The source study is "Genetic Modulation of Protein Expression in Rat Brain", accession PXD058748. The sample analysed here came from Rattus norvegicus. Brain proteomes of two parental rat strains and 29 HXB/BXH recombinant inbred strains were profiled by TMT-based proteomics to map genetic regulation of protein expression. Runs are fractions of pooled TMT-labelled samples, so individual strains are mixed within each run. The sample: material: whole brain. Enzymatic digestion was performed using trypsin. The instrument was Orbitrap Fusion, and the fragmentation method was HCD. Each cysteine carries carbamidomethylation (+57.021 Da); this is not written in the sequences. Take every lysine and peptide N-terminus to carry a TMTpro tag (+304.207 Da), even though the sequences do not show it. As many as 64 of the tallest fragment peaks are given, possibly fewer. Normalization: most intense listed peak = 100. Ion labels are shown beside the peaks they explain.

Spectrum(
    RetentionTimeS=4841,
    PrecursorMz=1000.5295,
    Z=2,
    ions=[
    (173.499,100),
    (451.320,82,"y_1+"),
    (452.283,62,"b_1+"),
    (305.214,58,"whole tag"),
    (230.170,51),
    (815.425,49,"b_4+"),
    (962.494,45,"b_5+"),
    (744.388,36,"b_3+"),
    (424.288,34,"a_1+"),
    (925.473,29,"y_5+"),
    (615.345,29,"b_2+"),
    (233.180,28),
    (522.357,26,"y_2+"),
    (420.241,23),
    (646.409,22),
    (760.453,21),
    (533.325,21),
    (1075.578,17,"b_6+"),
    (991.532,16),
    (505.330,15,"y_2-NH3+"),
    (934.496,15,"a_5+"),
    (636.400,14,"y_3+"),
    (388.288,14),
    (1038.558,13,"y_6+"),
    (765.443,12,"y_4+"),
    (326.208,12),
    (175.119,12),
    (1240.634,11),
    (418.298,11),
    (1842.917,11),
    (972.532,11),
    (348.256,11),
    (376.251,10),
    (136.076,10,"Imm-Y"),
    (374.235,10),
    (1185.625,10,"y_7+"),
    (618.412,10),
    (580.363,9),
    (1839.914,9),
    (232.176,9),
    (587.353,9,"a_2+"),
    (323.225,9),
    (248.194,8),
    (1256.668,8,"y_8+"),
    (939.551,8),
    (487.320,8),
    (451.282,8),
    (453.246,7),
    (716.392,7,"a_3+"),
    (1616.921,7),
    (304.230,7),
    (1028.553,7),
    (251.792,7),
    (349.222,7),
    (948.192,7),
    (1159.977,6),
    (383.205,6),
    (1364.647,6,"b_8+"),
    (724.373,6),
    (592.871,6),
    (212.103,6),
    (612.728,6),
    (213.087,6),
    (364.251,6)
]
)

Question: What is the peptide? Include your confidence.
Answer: FYEAFICENAK (confidence 99%)

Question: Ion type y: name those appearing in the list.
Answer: y1, y2, y3, y4, y5, y6, y7 and y8.